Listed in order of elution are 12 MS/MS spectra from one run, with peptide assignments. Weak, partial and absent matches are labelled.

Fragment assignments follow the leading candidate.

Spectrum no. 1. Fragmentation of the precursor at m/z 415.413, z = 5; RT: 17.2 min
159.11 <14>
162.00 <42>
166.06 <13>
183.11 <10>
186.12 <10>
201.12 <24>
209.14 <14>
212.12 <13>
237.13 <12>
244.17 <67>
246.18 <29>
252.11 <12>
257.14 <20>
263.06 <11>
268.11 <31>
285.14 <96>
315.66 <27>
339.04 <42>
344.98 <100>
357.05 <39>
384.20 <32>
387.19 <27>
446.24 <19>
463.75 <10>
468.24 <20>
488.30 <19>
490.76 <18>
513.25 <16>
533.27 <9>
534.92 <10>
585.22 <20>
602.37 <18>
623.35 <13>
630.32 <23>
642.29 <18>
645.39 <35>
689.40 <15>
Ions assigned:
246.18	y2+
602.37	y4+
623.35	y11++
285.14	b2+
384.20	b3+
513.25	b4+
642.29	b5+
257.14	a2+
Suggested sequence: FHVEEEGKGKDASGNK(+114.04)VK
How sure: low
Next best: FHVEEEGK(+114.04)GKDASGNKVK (very low); FHVEEEGKGK(+114.04)DASGNKVK (very low)
Protein match: Phosphoglycerate kinase 1 (Pgk1, P09411) | Location: 124-141 | Measured neutral mass: 2072.029 Da

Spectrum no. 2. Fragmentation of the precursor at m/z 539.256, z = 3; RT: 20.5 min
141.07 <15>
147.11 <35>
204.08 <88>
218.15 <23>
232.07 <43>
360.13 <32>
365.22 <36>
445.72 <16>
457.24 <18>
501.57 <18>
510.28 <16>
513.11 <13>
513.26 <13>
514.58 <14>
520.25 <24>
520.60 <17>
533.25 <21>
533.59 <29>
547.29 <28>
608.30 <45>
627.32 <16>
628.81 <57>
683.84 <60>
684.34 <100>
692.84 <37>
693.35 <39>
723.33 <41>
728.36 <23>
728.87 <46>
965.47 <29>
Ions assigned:
147.11	y1+
218.15	y2+
365.22	y3+
608.30	y6+
723.33	y7+
965.47	y8+
547.29	y9++
628.81	y10++
692.84	y11++
728.36	y12++
232.07	b2+
360.13	b3+
683.84	y11-H2O++
684.34	y11-NH3++
204.08	a2+
693.35	y11++ iso1
Suggested sequence: C(+57.02)AQYKK(+114.04)DGADFAK
How sure: high
Next best: C(+57.02)AQYK(+114.04)KDGADFAK (very low)
Elemental formula: C69H106N20O23S | Calculated monoisotopic mass: 1614.7460 Da | Measured neutral mass: 1614.746 Da

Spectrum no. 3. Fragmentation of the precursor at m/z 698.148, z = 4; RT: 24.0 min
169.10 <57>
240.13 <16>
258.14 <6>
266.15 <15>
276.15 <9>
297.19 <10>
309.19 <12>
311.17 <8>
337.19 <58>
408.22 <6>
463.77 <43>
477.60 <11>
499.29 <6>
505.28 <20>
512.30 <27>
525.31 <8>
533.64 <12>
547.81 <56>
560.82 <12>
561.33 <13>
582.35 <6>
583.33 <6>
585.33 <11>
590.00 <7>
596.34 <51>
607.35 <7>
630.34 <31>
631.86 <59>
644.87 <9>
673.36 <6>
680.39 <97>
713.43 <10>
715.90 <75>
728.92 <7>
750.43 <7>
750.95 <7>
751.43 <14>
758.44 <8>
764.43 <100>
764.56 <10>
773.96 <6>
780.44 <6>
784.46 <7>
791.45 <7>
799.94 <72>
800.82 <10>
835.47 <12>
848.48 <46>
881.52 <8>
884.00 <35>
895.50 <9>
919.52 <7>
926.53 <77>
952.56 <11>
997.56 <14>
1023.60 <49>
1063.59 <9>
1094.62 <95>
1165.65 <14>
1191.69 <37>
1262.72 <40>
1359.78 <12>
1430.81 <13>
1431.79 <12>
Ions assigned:
276.15	y2+
630.34	y5+
758.44	y6+
926.53	y8+
463.77	y8++
997.56	y9+
499.29	y9++
1094.62	y10+
547.81	y10++
1165.65	y11+
583.33	y11++
1262.72	y12+
631.86	y12++
1430.81	y14+
715.90	y14++
477.60	y14+++
751.43	y15++
799.94	y16++
533.64	y16+++
835.47	y17++
884.00	y18++
919.52	y19++
585.33	b4+
713.43	b5+
881.52	b7+
952.56	b8+
1023.60	b9+
512.30	b9++
560.82	b10++
1191.69	b11+
596.34	b11++
644.87	b12++
1359.78	b13+
680.39	b13++
728.92	b14++
764.43	b15++
848.48	b17++
258.14	y2-H2O+
791.45	y16-NH3++
169.10	int. PA
240.13	int. PAA
266.15	int. PAP
297.19	int. KPA
311.17	int. PAAA
337.19	int. APAP
408.22	int. PAAAP
505.28	int. PAPAPA
561.33	b10++ iso1
Suggested sequence: KDVK(+114.04)KPAAAPAPAPAPAPAPAKPKEEK
How sure: moderate
Next best: KDVKK(+114.04)PAAAPAPAPAPAPAPAKPKEEK (very low)
Protein match: Myosin light chain 1/3, skeletal muscle isoform (Myl1, P05977) | Location: 5-31 | Measured neutral mass: 2788.563 Da

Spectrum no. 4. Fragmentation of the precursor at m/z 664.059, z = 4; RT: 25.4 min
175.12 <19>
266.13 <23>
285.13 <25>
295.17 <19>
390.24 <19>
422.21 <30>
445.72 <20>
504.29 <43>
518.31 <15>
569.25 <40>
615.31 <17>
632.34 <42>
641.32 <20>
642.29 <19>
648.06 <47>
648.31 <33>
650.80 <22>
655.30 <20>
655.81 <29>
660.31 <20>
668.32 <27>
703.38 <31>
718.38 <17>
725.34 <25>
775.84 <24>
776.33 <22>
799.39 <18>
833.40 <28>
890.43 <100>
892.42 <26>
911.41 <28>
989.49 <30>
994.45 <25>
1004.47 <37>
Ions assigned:
175.12	y1+
390.24	y3+
518.31	y4+
295.17	y5++
718.38	y6+
833.40	y7+
890.43	y8+
445.72	y8++
989.49	y9+
266.13	b2+
422.21	b4+
569.25	b5+
285.13	b5++
668.32	b6+
725.34	b7+
648.06	p-CH4SO++++
648.31	p-CH4SO++++ iso1
Suggested sequence: HQGVM(+15.99)VGM(+15.99)GQK(+114.04)DSYVGDEAQSKR
How sure: low
Next best: HQGVM(+15.99)VGM(+15.99)GQKDSYVGDEAQSK(+114.04)R (very low)
Measured neutral mass: 2652.207 Da

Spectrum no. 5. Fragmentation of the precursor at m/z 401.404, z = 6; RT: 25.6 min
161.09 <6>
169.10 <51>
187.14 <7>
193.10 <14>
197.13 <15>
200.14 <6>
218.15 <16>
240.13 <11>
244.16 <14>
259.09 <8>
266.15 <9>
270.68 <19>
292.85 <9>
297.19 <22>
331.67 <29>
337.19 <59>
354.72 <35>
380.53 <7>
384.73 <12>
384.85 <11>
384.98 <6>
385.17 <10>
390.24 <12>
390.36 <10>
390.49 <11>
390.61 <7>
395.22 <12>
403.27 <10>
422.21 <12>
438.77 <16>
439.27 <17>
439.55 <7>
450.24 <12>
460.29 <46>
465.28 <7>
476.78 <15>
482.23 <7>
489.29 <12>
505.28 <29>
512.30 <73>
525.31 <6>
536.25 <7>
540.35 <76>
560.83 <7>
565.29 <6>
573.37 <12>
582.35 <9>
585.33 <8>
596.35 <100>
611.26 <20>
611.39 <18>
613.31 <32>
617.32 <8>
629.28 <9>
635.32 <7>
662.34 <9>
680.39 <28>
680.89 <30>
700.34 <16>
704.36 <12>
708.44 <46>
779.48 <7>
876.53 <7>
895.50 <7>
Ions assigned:
244.16	y2+
540.35	y5+
270.68	y5++
611.39	y6+
708.44	y7+
354.72	y7++
779.48	y8+
390.24	y8++
876.53	y9+
438.77	y9++
292.85	y9+++
585.33	b4+
476.78	b8++
512.30	b9++
560.83	b10++
596.35	b11++
680.39	b13++
169.10	int. PA
200.14	int. AK
240.13	int. PAA
266.15	int. PAP
297.19	int. KPA
337.19	int. APAP
465.28	int. PAPAK
505.28	int. PAPAPA
439.27	y9++ iso1
680.89	b13++ iso1
Suggested sequence: K(+114.04)DVKKPAAAPAPAPAPAPAPAKPK
How sure: moderate
Next best: KDVK(+114.04)KPAAAPAPAPAPAPAPAKPK (very low)
Protein match: Myosin light chain 1/3, skeletal muscle isoform (Myl1, P05977) | Location: 5-28 | Measured neutral mass: 2402.380 Da

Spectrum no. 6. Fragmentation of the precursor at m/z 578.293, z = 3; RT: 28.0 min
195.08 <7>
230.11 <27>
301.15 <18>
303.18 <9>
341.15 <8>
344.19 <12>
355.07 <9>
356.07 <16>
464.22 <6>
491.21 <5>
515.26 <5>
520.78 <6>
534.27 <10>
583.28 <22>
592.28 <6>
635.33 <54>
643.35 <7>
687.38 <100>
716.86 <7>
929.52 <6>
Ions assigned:
687.38	y7+
344.19	y7++
929.52	y8+
635.33	y11++
716.86	y12++
230.11	b2+
301.15	b3+
464.22	b4+
520.78	y9-NH3++
592.28	b10-NH3++
341.15	int. PDQ
583.28	int. PDQK(+114.04)
Suggested sequence: TQAYPDQK(+114.04)PGTSGLR
How sure: high
Elemental formula: C73H117N23O26 | Calculated monoisotopic mass: 1731.8540 Da | Protein match: Phosphoglucomutase-1 (Pgm1, Q9D0F9) | Location: 9-23 | Measured neutral mass: 1731.857 Da

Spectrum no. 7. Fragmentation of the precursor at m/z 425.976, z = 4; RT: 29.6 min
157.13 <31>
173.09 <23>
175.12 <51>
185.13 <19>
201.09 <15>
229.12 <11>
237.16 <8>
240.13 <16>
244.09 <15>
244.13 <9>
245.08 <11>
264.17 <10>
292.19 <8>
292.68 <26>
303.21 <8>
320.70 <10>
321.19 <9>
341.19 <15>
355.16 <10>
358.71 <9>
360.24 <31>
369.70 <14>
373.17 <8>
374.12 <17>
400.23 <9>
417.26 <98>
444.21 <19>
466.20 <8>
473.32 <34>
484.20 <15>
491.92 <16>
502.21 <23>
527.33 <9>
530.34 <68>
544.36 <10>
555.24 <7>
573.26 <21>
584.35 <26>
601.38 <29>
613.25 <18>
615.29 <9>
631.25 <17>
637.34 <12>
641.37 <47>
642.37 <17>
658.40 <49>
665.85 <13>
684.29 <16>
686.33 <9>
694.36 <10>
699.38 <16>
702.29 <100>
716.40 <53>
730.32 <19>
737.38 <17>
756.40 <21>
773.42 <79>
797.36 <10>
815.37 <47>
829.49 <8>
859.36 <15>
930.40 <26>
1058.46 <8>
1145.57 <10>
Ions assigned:
175.12	y1+
417.26	y2+
530.34	y3+
658.40	y4+
773.42	y5+
694.36	y10++
185.13	b2+
686.33	b6+
815.37	b7+
400.23	y2-NH3+
641.37	y4-NH3+
321.19	y4-NH3++
756.40	y5-NH3+
797.36	b7-H2O+
157.13	a2+
355.16	int. EKD-H2O
373.17	int. EKD
374.12	int. DEE
444.21	int. AEKD
502.21	int. EKDE
Suggested sequence: IAEKDEEIDQLK(+114.04)R
How sure: very high
Elemental formula: C71H121N21O27 | Calculated monoisotopic mass: 1699.8741 Da | Measured neutral mass: 1699.875 Da

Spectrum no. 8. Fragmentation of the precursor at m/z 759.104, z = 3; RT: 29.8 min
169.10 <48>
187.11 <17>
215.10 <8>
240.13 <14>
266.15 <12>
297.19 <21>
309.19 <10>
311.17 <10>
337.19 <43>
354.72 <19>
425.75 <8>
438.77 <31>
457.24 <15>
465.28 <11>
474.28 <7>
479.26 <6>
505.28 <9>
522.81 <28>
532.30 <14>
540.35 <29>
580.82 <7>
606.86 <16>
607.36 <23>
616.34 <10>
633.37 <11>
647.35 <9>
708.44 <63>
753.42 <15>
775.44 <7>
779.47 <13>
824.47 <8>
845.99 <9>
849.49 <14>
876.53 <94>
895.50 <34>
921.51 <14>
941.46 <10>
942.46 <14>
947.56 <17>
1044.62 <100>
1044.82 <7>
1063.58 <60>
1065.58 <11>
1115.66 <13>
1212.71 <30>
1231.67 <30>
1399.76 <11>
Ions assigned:
540.35	y5+
708.44	y7+
354.72	y7++
779.47	y8+
876.53	y9+
438.77	y9++
947.56	y10+
474.28	y10++
1044.62	y11+
522.81	y11++
1115.66	y12+
1212.71	y13+
606.86	y13++
845.99	y19++
215.10	b2+
457.24	b3+
753.42	b6+
824.47	b7+
895.50	b8+
1063.58	b10+
532.30	b10++
580.82	b11++
1231.67	b12+
616.34	b12++
1399.76	b14+
187.11	a2+
169.10	int. PA
240.13	int. PAA
266.15	int. PAP
297.19	int. KPA
311.17	int. PAAA
337.19	int. APAP
465.28	int. PAPAK
479.26	int. PAAAPA
505.28	int. PAPAPA
607.36	y13++ iso1
Suggested sequence: DVK(+114.04)KPAAAPAPAPAPAPAPAKPK
How sure: very high
Elemental formula: C104H171N29O28 | Calculated monoisotopic mass: 2274.2848 Da | Protein match: Myosin light chain 1/3, skeletal muscle isoform (Myl1, P05977) | Location: 6-28 | Measured neutral mass: 2274.290 Da

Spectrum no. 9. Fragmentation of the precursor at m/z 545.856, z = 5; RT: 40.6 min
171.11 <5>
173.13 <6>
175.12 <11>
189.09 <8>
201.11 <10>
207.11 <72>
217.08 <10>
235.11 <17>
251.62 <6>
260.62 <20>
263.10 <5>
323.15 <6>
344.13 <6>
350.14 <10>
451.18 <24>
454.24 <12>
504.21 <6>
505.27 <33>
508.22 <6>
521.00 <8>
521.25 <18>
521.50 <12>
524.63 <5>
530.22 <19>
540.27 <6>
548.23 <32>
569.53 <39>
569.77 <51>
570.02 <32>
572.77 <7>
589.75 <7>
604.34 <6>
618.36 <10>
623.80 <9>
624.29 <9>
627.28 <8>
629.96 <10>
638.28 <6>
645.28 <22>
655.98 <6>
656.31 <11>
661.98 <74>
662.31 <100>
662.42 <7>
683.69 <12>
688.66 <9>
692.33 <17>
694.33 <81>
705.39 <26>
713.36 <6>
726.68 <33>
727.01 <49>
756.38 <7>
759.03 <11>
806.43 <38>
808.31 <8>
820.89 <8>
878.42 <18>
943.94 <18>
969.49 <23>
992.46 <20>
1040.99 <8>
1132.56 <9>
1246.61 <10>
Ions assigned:
175.12	y1+
505.27	y4+
618.36	y5+
705.39	y6+
806.43	y7+
969.49	y8+
1132.56	y9+
1246.61	y10+
623.80	y10++
692.33	y11++
756.38	y12++
820.89	y13++
878.42	y14++
943.94	y15++
992.46	y16++
661.98	y16+++
1040.99	y17++
694.33	y17+++
726.68	y18+++
759.03	y19+++
235.11	b2+
350.14	b3+
451.18	b4+
548.23	b5+
645.28	b6+
530.22	b5-H2O+
627.28	b6-H2O+
207.11	a2+
189.09	int. TS
217.08	int. DT
263.10	int. FD
344.13	int. PMD
504.21	int. MDEK
662.31	y16+++ iso1
727.01	y18+++ iso1
Suggested sequence: SFDTPPPPMDEKHNYYTSISKDR
How sure: very high
Elemental formula: C120H177N31O40S | Calculated monoisotopic mass: 2724.2490 Da | Protein match: Phosphoglycerate mutase 2 (Pgam2, O70250) | Location: 118-140 | Measured neutral mass: 2724.244 Da

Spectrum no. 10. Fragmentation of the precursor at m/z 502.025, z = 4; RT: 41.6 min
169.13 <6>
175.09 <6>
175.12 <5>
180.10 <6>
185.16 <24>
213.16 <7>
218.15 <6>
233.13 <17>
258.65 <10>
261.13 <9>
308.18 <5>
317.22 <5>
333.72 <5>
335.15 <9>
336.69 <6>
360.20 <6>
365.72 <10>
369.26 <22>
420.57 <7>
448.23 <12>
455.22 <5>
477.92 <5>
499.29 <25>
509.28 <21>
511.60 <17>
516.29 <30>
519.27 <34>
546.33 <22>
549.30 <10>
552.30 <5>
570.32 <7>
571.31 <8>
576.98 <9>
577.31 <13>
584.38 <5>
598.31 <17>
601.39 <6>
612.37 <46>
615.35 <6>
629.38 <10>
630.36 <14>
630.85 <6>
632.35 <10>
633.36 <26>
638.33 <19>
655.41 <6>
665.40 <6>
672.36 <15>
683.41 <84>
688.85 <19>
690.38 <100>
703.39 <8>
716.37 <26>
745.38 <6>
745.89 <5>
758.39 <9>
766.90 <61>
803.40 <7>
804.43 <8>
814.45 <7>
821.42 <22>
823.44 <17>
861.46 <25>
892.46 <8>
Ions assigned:
175.12	y1+
509.28	y9++
630.36	y11++
420.57	y11+++
716.37	y13++
477.92	y13+++
766.90	y14++
511.60	y14+++
823.44	y15++
549.30	y15+++
598.31	y16+++
213.16	b2+
360.20	b3+
758.39	y14-NH3++
814.45	y15-H2O++
185.16	a2+
Suggested sequence: VIM(+15.99)ITGDNKGTAIAIC(+57.02)RR
How sure: high
Elemental formula: C83H149N27O26S2 | Calculated monoisotopic mass: 2004.0609 Da | Protein match: Sarcoplasmic/endoplasmic reticulum calcium ATPase 1 (Atp2a1, Q8R429) | Location: 621-638 | Measured neutral mass: 2004.071 Da
Probably co-isolated: KAEIGIAMGSGTAVAK (3+), giving y2+ 218.15, y3+ 317.22, b5+ 499.29, y6+ 546.33, b6+ 612.37, y7+ 633.36, b7+ 683.41, y8+ 690.38, y9+ 821.42, y10+ 892.46

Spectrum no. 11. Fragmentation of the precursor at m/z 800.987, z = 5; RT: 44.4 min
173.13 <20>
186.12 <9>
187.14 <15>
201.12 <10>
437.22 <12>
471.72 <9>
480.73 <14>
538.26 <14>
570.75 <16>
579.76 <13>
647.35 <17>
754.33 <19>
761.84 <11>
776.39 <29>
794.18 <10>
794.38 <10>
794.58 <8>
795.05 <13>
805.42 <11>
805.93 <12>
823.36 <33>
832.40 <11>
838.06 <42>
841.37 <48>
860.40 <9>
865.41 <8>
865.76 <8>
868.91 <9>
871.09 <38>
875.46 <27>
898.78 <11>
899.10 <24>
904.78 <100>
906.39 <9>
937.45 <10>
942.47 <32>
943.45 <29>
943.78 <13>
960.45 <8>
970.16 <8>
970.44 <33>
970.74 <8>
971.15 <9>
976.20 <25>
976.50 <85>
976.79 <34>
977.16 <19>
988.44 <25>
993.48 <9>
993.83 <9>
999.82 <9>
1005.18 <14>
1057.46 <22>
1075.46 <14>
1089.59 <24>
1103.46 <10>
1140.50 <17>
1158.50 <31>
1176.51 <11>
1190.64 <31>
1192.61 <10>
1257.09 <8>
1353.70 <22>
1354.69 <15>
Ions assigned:
647.35	y6+
776.39	y7+
875.46	y8+
976.50	y9+
1089.59	y10+
1190.64	y11+
1353.70	y12+
805.42	y15++
795.05	y21+++
838.06	y22+++
871.09	y23+++
904.78	y24+++
942.47	y25+++
1005.18	y27+++
437.22	b4+
538.26	b5+
754.33	b7+
841.37	b8+
988.44	b9+
1075.46	b10+
1176.51	b11+
823.36	b8-H2O+
970.44	b9-H2O+
1057.46	b10-H2O+
1158.50	b11-H2O+
579.76	b11-H2O++
173.13	int. TV-CO
186.12	int. GK
201.12	int. TV
Suggested sequence: ADIHTTDSFSTLTVENC(+57.02)NRNDAGKYTLTVENNSGKK
How sure: very high
Elemental formula: C166H266N50O63S | Calculated monoisotopic mass: 3999.8869 Da | Protein match: Titin (Ttn, A2ASS6) | Location: 30191-30226 | Measured neutral mass: 3999.899 Da

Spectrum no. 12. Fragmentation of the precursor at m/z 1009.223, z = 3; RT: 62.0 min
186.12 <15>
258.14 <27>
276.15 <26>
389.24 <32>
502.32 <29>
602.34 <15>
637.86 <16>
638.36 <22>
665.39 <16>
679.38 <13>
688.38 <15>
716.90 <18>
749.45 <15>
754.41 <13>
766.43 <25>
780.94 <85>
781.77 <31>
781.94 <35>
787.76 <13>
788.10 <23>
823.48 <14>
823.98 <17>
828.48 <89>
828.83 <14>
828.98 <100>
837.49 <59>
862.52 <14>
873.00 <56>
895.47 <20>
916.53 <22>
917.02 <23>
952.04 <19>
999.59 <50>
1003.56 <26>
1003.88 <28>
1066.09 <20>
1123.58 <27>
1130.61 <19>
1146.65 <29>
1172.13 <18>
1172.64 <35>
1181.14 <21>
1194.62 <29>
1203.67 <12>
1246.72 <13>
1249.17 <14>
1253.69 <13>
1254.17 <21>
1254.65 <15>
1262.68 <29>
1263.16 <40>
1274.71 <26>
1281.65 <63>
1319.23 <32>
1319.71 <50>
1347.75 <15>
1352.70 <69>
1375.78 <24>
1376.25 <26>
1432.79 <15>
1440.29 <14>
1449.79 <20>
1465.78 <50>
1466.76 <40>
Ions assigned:
276.15	y2+
389.24	y3+
502.32	y4+
665.39	y5+
766.43	y6+
895.47	y7+
1123.58	y9+
1194.62	y10+
1281.65	y11+
1352.70	y12+
1465.78	y13+
749.45	b6+
862.52	b7+
999.59	b8+
1146.65	b9+
1203.67	b10+
602.34	b10++
1274.71	b11+
637.86	b11++
1375.78	b12+
688.38	b12++
1432.79	b13+
716.90	b13++
780.94	b14++
837.49	b15++
873.00	b16++
916.53	b17++
952.04	b18++
1066.09	b20++
1130.61	b21++
1181.14	b22++
1262.68	b23++
1319.23	b24++
1440.29	b26++
258.14	y2-H2O+
679.38	b12-H2O++
828.48	b15-H2O++
828.98	b15-NH3++
1172.13	b22-H2O++
1172.64	b22-NH3++
1254.17	b23-NH3++
1246.72	a11+
1003.56	p-NH3+++
186.12	int. GK
638.36	b11++ iso1
Suggested sequence: FGKFIRIHFGATGKLASADIETYLLEK
How sure: very high
Elemental formula: C142H221N35O38 | Calculated monoisotopic mass: 3024.6437 Da | Measured neutral mass: 3024.647 Da

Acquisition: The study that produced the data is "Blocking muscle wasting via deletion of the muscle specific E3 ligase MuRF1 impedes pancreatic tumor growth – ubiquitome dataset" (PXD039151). The sample originates from Mus musculus. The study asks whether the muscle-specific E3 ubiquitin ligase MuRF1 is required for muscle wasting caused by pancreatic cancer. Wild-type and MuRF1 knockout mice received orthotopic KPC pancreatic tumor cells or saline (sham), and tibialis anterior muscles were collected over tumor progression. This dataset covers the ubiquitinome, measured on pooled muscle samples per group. Sample conditions: material: tibialis anterior muscle (pooled); extract: diGly (K-ε-GG) ubiquitin remnant peptide enrichment. The sample was digested using trypsin. For these measurements the instrument was Orbitrap Fusion Lumos and fragmentation was done by HCD.